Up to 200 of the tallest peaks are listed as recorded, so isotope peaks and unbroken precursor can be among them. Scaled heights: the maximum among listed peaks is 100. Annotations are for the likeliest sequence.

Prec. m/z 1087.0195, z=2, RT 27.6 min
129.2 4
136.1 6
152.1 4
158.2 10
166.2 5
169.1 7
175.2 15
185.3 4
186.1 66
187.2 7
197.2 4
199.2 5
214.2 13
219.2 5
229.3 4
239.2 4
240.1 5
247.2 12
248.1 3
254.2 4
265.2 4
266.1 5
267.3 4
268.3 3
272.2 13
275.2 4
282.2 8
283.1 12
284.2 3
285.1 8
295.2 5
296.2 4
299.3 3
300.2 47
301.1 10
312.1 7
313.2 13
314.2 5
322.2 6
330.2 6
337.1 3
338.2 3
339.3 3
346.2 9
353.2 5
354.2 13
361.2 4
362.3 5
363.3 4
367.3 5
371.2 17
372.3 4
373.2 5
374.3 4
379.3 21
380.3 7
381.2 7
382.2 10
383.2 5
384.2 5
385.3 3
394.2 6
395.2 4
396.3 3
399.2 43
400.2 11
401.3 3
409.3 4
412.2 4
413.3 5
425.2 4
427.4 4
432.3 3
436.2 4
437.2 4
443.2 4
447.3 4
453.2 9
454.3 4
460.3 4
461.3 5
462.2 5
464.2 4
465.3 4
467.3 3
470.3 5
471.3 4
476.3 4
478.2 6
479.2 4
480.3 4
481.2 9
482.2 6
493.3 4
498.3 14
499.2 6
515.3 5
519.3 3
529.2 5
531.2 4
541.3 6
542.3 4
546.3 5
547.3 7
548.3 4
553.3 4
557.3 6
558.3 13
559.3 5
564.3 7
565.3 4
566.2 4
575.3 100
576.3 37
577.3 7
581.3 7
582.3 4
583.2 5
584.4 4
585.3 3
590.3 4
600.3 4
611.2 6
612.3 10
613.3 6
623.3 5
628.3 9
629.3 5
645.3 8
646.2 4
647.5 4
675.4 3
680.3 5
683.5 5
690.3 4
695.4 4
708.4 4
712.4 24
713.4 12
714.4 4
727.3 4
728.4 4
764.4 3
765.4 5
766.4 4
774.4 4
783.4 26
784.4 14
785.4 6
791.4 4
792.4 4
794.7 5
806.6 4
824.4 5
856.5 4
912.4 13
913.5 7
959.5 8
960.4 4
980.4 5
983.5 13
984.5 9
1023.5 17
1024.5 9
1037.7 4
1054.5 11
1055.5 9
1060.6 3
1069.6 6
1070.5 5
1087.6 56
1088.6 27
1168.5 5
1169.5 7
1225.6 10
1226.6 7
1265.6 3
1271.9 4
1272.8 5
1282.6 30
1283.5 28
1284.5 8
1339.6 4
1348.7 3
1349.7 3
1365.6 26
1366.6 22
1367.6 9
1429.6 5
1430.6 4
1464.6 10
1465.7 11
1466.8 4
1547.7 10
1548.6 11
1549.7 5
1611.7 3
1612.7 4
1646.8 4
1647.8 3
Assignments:
- 175.2: y1 +R
- 322.2: y2 +F
- 379.3: y3 +G
- 478.2: y4 +V
- 575.3: y5 +P
- 712.4: y6 +H
- 783.4: y7 +A
- 912.4: y8 +E
- 983.5: y9 +A
- 1054.5: y10 +A
- 1225.6: y12 +GN
- 1282.6: y13 +G
- 1429.6: y14 +M[Oxidation]
- 186.1: b2 +NA
- 300.2: b3 +N
- 399.2: b4 +V
- 498.3: b5 +V
- 645.3: b6 +M[Oxidation]
- 361.2: y3-18
- 460.3: y4-18
- 461.3: y4-17
- 557.3: y5-18
- 558.3: y5-17
- 695.4: y6-17
- 1265.6: y13-17
- 169.1: b2-17
- 282.2: b3-18
- 283.1: b3-17
- 381.2: b4-18
- 382.2: b4-17
- 480.3: b5-18
- 481.2: b5-17
- 628.3: b6-17
- 727.3: b7-17
- 272.2: a3
- 371.2: a4
- 470.3: a5
- 158.2: a2 or y1-17
- 380.3: y3 M+1
- 400.2: b4 M+1
- 499.2: b5 M+1
- 559.3: y5-17 M+1
- 576.3: y5 M+1
- 646.2: b6 M+1
- 713.4: y6 M+1
- 784.4: y7 M+1
- 913.5: y8 M+1
- 984.5: y9 M+1
- 1055.5: y10 M+1
- 1226.6: y12 M+1
- 1283.5: y13 M+1
- 1430.6: y14 M+1
Match: NANVVM[Oxidation]VM[Oxidation]GGNAAEAHPVGFR (prob. 99%)
Chemical formula: C91H145N29O29S2
Monoisotopic mass: 2172.0204 Da
Precursor mass error: +1.8 ppm
Bond coverage: 18 of 20
Source protein: Formate dehydrogenase, nitrate-inducible, major subunit (fdnG, P24183)
Species: Escherichia coli
Precursor neutral mass: 2172.024 Da
Order not shown by the fragments: N1-A2, G10-N11

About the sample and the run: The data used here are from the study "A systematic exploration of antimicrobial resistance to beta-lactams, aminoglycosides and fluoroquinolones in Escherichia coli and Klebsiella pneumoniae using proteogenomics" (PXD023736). The origin of the sample is Escherichia coli. Experimental condition: material: cell pellet; medium: Mueller-Hinton II broth; time: overnight culture. For digestion, trypsin was used. Instrument = Orbitrap Fusion Lumos; fragmentation = HCD. MS2 resolution: low (0.5 m/z tolerance).